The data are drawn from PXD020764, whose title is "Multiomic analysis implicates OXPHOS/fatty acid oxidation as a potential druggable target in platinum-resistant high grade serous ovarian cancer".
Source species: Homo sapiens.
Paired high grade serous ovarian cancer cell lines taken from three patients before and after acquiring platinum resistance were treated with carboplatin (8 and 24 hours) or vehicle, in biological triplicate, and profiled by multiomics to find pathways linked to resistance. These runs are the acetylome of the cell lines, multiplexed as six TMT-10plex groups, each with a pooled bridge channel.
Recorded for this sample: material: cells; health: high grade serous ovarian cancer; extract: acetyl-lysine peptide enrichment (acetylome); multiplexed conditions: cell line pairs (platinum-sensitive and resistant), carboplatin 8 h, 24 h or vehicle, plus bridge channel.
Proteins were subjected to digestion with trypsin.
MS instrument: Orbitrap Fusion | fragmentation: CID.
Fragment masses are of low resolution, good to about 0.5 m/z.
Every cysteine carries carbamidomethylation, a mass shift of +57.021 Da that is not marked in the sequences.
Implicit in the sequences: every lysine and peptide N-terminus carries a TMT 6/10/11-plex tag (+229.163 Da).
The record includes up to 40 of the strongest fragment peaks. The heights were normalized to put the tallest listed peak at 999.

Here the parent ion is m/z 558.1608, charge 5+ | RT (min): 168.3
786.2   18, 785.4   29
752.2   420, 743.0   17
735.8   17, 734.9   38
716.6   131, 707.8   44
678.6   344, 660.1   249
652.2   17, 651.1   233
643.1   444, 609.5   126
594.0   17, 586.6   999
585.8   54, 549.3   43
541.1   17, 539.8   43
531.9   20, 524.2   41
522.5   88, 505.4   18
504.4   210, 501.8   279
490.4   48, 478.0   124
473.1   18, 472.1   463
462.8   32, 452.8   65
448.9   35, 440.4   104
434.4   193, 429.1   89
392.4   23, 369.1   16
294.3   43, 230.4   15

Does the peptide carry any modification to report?
No, nothing to report.

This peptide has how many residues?
19 residues long.

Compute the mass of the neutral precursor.
2785.768 Da = 5 × (m/z − 1.00728).

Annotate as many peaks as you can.
294.3 = b(1)++ | 392.4 = y(4)++ | 429.1 = y(9)+++ | 448.9 = y(5)++ | 452.8 = y(10)+++ | 490.4 = y(11)+++ | 504.4 = b(5)++ | 522.5 = y(6)++ | 524.2 = y(12)+++ | 586.6 = y(8)++ | 609.5 = b(7)++ | 643.1 = y(9)++ | 660.1 = b(8)++ | 678.6 = y(10)++ | 716.6 = b(9)++ | 734.9 = y(11)++ | 752.2 = b(10)++ | 785.4 = y(12)++

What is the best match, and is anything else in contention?
KLPPLPLTLALGAFLNHRK
Probability: 99%
Lower-ranked matches: none

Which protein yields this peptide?
Mitochondrial import receptor subunit TOM40 homolog (TOMM40, O96008), residues 331 to 349.